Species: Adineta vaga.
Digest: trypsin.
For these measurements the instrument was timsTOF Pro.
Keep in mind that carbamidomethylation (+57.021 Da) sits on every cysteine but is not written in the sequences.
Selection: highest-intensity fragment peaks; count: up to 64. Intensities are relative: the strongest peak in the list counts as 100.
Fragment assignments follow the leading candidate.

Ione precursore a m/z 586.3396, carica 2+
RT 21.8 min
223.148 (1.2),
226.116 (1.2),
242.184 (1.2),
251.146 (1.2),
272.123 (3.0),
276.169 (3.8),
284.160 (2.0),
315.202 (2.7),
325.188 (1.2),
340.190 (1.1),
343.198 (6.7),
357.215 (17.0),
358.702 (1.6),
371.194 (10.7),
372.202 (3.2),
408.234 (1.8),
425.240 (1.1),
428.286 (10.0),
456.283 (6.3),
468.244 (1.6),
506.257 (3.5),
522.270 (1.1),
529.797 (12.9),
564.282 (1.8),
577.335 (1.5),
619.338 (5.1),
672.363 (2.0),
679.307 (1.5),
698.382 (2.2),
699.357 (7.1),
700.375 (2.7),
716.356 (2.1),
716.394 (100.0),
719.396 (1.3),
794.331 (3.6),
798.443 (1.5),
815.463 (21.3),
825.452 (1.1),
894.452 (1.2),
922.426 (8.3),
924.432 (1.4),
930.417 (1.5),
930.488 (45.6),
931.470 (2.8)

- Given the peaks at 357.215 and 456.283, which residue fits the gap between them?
  Measured gap 99.068 versus residue mass 99.068: a match to valine (V).

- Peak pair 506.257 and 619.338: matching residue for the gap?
  The step is 113.081; leucine or isoleucine (L/I) has residue mass 113.084 and matches it.

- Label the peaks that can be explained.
  b2 at 242.184, y2 at 276.169, b3-NH3 at 340.190, int KDV at 343.198, b3 at 357.215, y6^2+ at 358.702, y7^2+ at 408.234, int DVPI at 425.240, a4 at 428.286, b4 at 456.283, y4 at 506.257, y9^2+ at 529.797, precursor-H2O^2+ at 577.335, y5 at 619.338, y6-H2O at 698.382, y6 at 716.394, y7-NH3 at 798.443, y7 at 815.463, y8 at 930.488

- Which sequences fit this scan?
  * LKDVPITETR [0.99]

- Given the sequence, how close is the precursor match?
  Calculated m/z: 586.3377; error: +3.2 ppm.

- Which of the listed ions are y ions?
  y2, y4, y5, y6, y7, y8 and y9.

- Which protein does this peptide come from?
  BZIP domain-containing protein (XAT740_LOCUS44435, A0A815YGH0, Adineta ricciae), residues 236 to 245; it is shared, with other genes numbering 4.

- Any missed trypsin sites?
  After K2; 1 in total.